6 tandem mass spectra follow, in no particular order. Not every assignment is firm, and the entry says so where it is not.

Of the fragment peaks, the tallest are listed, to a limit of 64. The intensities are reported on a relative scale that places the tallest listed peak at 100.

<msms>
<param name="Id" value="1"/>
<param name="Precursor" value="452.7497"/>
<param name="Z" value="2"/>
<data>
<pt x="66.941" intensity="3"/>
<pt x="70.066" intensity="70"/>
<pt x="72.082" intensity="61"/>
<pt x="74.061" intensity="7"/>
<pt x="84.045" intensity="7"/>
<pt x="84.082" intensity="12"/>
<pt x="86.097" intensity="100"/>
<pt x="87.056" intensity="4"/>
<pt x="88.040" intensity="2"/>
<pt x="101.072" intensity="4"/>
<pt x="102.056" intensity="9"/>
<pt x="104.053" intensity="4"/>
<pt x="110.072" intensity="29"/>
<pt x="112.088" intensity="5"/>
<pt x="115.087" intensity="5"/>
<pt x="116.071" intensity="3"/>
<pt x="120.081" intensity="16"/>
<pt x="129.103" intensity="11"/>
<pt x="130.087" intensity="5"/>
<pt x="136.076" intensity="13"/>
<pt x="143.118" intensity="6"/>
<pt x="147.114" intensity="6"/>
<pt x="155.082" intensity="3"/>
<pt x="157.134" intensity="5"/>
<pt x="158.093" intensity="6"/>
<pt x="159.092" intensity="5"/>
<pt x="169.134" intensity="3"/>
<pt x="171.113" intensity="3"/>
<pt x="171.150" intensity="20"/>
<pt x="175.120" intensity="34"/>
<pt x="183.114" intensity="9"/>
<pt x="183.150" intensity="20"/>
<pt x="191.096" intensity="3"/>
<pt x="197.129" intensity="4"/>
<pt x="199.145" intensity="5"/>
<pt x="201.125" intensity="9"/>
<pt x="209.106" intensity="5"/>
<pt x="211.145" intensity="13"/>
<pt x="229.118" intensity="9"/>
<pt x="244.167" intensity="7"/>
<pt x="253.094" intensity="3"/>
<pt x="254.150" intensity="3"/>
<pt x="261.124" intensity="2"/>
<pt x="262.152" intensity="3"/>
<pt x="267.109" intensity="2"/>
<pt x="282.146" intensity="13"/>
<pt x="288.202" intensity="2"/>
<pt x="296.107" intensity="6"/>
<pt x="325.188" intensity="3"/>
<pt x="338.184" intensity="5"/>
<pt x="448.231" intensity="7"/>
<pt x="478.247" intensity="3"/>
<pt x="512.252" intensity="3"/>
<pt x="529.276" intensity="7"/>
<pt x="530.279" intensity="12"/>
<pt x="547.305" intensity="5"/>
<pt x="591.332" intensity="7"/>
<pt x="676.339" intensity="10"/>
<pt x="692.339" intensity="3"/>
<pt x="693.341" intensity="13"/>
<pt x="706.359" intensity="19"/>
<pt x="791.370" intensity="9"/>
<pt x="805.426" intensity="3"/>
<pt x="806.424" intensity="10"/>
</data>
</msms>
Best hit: VVDLATMR
Confidence in the match: likely
Peak assignments:
- 86.097: imm. L/I
- 72.082: imm. V
- 175.120: y1
- 171.150: a2
- 706.359: y6
- 591.332: y5
- 74.061: imm. T
- 158.093: y1-NH3
- 112.088: imm. R-NH3
- 199.145: b2
- 104.053: imm. M
- 478.247: y4
- 805.426: y7
- 88.040: imm. D

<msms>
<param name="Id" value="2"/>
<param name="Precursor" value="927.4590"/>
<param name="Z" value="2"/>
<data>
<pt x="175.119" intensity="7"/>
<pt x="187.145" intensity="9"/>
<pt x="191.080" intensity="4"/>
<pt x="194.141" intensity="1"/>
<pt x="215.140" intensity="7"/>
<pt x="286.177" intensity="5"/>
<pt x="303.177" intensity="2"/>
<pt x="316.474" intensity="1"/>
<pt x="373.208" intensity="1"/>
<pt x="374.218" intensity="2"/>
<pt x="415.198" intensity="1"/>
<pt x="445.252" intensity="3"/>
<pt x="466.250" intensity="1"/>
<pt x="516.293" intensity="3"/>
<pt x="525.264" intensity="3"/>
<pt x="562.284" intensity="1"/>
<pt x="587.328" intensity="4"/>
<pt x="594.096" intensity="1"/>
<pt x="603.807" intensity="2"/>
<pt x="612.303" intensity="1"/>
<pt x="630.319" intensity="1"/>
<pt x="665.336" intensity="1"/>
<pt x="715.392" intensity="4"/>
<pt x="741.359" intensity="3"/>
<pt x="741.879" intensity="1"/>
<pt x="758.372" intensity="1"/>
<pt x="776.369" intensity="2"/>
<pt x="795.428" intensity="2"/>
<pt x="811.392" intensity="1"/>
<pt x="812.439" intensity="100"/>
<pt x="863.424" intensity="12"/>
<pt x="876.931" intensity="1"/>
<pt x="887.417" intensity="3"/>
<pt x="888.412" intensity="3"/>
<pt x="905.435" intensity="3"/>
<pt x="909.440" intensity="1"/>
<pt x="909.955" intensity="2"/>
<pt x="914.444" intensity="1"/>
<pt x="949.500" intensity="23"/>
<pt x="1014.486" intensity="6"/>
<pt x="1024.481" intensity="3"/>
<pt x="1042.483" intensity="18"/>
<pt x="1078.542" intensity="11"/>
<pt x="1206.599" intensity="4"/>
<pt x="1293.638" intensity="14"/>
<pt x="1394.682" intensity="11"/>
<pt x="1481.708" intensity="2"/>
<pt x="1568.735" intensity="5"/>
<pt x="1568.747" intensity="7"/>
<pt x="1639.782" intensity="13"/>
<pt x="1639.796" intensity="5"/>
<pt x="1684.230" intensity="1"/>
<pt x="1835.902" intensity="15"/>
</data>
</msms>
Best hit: TLASSTSQEHPGAAAAAQR
Confidence in the match: near certain
Peak assignments:
- 812.439: y9
- 949.500: y10
- 1042.483: b10
- 1293.638: y13
- 1639.782: y17
- 1078.542: y11
- 1394.682: y14
- 187.145: a2
- 1568.747: y16
- 175.119: y1
- 215.140: b2
- 1014.486: a10
- 286.177: b3
- 715.392: y8
- 1206.599: y12
- 587.328: y6
- 905.435: b9
- 741.359: y15 2+
- 516.293: y5
- 445.252: y4
- 1024.481: b10-H2O
- 888.412: b9-NH3
- 887.417: b9-H2O
- 1481.708: y15
- 603.807: y12 2+
- 374.218: y3
- 303.177: y2
- 776.369: b8
- 876.931: y18 2+
- 630.319: b7-H2O
- 758.372: b8-H2O
- 373.208: b4
- 811.392: y17-H2O 2+

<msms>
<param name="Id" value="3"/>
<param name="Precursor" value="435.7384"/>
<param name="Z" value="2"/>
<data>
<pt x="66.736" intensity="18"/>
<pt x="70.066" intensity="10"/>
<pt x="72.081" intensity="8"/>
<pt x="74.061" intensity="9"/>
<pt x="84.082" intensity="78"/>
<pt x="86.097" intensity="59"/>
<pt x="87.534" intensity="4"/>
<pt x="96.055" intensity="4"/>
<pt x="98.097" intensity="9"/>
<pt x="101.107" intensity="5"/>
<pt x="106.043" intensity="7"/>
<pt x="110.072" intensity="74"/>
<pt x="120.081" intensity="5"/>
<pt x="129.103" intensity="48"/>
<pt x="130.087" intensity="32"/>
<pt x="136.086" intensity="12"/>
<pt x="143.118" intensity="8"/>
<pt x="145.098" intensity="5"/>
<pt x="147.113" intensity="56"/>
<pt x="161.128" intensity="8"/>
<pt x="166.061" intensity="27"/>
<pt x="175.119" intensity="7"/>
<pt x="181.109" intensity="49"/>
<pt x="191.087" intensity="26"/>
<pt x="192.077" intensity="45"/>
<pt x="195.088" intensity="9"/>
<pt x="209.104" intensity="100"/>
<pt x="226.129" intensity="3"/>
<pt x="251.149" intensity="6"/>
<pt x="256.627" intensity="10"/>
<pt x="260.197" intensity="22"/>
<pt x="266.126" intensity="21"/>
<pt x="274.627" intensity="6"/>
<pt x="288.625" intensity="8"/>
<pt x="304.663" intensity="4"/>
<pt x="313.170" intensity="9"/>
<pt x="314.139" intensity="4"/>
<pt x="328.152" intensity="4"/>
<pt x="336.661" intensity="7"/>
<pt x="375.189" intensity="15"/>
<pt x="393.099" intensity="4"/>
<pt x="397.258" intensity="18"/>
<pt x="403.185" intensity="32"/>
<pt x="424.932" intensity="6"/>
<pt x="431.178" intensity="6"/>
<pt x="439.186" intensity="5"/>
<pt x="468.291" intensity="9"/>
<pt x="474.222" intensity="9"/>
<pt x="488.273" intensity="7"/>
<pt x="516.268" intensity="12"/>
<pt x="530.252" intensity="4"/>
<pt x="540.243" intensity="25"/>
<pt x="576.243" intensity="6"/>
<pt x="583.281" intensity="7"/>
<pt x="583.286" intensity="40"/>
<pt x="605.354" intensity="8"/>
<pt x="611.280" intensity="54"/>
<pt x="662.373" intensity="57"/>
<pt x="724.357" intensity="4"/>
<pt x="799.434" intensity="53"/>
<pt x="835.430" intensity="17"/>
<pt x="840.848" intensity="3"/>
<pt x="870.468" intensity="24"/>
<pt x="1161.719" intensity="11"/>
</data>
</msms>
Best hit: AHGHAHIK
Confidence in the match: near certain
Peak assignments:
- 209.104: b2
- 84.082: imm. K-NH3
- 110.072: imm. H
- 86.097: imm. L/I
- 662.373: y6
- 147.113: y1
- 611.280: b6
- 799.434: y7
- 181.109: a2
- 129.103: y1-H2O
- 583.286: a6
- 130.087: y1-NH3
- 403.185: b4
- 870.468: precursor
- 260.197: y2
- 266.126: b3
- 397.258: y3
- 375.189: a4
- 474.222: b5
- 468.291: y4
- 195.088: HG internal
- 605.354: y5
- 251.149: HI internal
- 101.107: imm. K
- 724.357: b7

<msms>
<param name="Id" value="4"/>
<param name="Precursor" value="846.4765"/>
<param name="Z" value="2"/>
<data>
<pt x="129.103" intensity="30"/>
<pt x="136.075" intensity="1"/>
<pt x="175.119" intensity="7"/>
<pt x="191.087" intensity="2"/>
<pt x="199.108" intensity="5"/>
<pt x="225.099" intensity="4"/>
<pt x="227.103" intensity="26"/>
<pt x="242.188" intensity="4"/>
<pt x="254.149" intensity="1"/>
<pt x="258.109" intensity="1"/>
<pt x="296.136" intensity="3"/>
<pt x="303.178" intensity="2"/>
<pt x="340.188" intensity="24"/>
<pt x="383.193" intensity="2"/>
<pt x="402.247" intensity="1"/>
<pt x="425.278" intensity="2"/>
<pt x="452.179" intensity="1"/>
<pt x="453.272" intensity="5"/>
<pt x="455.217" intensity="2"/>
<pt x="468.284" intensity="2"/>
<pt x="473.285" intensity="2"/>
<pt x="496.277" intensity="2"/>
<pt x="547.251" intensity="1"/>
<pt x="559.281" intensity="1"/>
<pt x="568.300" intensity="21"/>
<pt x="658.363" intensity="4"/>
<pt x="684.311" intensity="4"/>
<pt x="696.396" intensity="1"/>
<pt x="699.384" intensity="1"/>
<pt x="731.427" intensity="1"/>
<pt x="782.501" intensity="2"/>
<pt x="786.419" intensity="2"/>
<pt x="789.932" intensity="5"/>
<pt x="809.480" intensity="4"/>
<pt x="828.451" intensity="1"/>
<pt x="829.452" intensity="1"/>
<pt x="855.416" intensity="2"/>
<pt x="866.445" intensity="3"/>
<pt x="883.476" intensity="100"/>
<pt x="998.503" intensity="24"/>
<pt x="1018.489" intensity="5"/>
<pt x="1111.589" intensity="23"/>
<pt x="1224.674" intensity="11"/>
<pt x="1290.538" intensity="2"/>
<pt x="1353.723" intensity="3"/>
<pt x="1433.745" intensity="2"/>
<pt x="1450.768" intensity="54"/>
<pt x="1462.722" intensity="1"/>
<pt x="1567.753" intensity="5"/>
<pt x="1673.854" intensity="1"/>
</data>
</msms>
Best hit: LKPEILDPQGQAVQR
Confidence in the match: near certain
Peak assignments:
- 883.476: y8
- 1450.768: y13
- 227.103: PE internal
- 998.503: y9
- 340.188: PEI internal
- 1111.589: y10
- 568.300: PEILD internal
- 1224.674: y11
- 175.119: y1
- 453.272: PEIL internal
- 199.108: PE-CO internal
- 789.932: y14 2+
- 809.480: b7
- 658.363: y6
- 242.188: b2
- 1353.723: y12
- 866.445: y8-NH3
- 473.285: y4
- 303.178: y2
- 1433.745: y13-NH3
- 786.419: y7
- 468.284: b4
- 402.247: y3

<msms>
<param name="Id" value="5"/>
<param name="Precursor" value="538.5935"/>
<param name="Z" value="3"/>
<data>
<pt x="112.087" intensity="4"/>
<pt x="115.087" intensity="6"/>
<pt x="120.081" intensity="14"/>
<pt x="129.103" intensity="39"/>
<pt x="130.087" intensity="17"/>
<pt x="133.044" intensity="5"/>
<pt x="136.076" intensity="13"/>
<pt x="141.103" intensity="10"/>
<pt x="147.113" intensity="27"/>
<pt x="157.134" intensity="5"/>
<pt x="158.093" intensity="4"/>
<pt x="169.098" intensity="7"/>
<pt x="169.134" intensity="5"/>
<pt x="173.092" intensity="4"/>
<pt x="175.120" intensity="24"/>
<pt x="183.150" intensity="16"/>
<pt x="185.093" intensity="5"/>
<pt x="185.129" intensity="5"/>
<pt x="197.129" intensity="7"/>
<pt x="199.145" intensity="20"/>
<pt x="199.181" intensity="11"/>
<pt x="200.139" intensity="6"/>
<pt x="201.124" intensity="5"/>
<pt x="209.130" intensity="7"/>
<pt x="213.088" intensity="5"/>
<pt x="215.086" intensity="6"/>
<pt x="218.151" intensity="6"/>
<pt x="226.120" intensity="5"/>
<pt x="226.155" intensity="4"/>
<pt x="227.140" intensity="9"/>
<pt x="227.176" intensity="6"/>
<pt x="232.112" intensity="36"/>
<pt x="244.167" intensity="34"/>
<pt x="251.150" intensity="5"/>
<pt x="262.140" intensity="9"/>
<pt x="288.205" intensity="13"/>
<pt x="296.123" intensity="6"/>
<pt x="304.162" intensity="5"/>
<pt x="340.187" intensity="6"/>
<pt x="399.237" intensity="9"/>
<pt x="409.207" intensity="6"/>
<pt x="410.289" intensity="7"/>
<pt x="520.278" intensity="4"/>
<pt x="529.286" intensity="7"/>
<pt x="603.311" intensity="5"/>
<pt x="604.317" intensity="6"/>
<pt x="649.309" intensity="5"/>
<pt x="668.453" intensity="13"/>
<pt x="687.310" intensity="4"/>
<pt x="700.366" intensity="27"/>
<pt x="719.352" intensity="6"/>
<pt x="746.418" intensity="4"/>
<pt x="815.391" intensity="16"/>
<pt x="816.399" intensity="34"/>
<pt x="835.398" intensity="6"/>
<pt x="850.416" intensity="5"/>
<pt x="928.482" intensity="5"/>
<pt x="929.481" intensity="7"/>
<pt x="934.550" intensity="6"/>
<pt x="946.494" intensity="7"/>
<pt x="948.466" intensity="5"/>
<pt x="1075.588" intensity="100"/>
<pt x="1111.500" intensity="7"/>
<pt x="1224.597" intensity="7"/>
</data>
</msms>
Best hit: [Delta:H(2)C(2)]-VTYHGNHFEVDAAK
Confidence in the match: toss-up
Peak assignments:
- 129.103: y1-H2O
- 147.113: y1
- 199.145: a2
- 130.087: y1-NH3
- 120.081: imm. F
- 136.076: imm. Y
- 227.140: b2
- 209.130: b2-H2O
- 1111.500: b9
- 200.139: y2-H2O
- 218.151: y2
- 201.124: y2-NH3

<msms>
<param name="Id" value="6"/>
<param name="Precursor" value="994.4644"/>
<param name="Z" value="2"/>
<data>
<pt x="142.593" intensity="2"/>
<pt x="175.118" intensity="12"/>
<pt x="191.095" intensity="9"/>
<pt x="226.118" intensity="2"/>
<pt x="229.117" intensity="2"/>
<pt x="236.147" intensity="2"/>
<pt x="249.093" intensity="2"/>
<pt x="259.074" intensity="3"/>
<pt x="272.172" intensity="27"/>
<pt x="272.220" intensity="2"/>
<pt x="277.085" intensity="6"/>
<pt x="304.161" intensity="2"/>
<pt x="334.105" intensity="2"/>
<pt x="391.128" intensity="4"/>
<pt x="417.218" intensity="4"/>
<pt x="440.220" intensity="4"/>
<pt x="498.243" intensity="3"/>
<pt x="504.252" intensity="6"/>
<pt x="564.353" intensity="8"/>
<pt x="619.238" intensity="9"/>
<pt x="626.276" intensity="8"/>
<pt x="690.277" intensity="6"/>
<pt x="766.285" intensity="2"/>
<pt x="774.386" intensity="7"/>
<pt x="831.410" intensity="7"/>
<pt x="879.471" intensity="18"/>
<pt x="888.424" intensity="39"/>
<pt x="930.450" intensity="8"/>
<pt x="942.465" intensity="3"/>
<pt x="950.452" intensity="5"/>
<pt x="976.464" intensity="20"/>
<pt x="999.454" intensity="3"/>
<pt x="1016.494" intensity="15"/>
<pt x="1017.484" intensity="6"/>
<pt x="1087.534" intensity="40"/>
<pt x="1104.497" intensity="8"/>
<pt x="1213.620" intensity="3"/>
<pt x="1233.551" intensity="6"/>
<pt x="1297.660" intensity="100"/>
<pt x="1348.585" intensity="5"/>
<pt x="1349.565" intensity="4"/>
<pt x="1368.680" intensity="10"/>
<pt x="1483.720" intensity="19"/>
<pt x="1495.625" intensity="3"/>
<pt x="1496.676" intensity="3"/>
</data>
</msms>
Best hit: M[Oxidation]EGGLDAPIAQGGGNVSGGQR as its M+1 isotope
Confidence in the match: very likely
Peak assignments:
- 1297.660: y14
- 1087.534: y12
- 888.424: y10
- 1483.720: y16
- 1016.494: y11
- 175.118: y1
- 1368.680: y15
- 619.238: b6
- 626.276: b7-CH4SO
- 774.386: y8
- 831.410: y9
- 504.252: y5
- 690.277: b7
- 277.085: b2
- 417.218: y4
- 391.128: b4
- 999.454: y11-NH3
- 259.074: b2-H2O
- 334.105: b3
- 229.117: LD internal
- 249.093: a2

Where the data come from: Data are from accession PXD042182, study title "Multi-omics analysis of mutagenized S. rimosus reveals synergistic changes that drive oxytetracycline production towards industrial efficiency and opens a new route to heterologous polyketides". organism=Streptomyces rimosus subsp. rimosus. Enzymatic digestion was performed using trypsin. Spectra from Q Exactive HF. Peaks come from MaxQuant's processed lists, in which most multiply charged fragments are given as 1+.